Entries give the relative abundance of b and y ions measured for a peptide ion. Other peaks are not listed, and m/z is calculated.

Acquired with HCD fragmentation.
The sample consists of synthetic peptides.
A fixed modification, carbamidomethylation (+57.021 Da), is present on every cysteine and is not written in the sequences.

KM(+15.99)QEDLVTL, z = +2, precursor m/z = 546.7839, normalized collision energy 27
233.1496 = 100 y2+
860.4182 = 90 b7+
761.3498 = 55 b6+
481.2366 = 25 b8++
648.2657 = 18 b5+
132.1019 = 16 y1+
961.4659 = 14 b8+
381.1786 = 3 b6++
533.2388 = 3 b4+
276.1376 = 2 b2+
324.6365 = 2 b5++
430.7128 = 2 b7++
332.2180 = 1 y3+

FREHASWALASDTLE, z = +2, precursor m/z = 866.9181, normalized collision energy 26
736.8495 = 100 b13++
686.3256 = 57 b12++
793.3915 = 50 b14++
728.3475 = 46 b6+
1098.5480 = 40 b9+
1169.5851 = 39 b10+
585.2961 = 38 b10++
549.7776 = 29 b9++
493.2356 = 26 b8++
261.1445 = 24 y2+
985.4639 = 24 b8+
641.3154 = 16 b5+
914.4268 = 15 b7+
628.8122 = 13 b11++
635.2883 = 12 y6+
148.0604 = 11 y1+
1371.6440 = 11 b12+
570.2783 = 10 b4+
564.2512 = 9 y5+
1256.6171 = 9 b11+
1472.6917 = 7 b13+
457.7170 = 6 b7++
748.3723 = 6 y7+
362.1922 = 5 y3+
477.2191 = 5 y4+
819.4094 = 4 y8+
304.1768 = 3 b2+

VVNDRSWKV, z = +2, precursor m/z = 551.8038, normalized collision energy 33
904.4636 = 100 y7+
502.2696 = 36 y8++
857.4265 = 36 b7+
1003.5320 = 32 y8+
199.1441 = 26 b2+
246.1812 = 23 y2+
790.4206 = 11 y6+
118.0863 = 9 y1+
452.7354 = 9 y7++
671.3471 = 9 b6+
675.3937 = 9 y5+
584.3151 = 6 b5+

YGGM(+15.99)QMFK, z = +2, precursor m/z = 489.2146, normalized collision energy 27
814.3586 = 100 y7+
757.3372 = 40 y6+
221.0921 = 31 b2+
147.1128 = 14 y1+
294.1812 = 14 y2+
278.1135 = 10 b3+
700.3157 = 6 y5+
407.6830 = 4 y7++
425.2217 = 4 y3+
553.2803 = 4 y4+
379.1722 = 3 y6++
684.2480 = 3 b6+
350.6615 = 2 y5++
425.1489 = 2 b4+
831.3164 = 2 b7+
553.2075 = 1 b5+

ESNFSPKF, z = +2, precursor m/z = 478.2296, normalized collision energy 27
478.2660 = 100 y4+
391.2340 = 47 y3+
217.0819 = 46 b2+
166.0863 = 29 y1+
294.1812 = 25 y2+
739.3774 = 16 y6+
625.3344 = 15 y5+
826.4094 = 5 y7+
331.1248 = 2 b3+
370.1923 = 1 y6++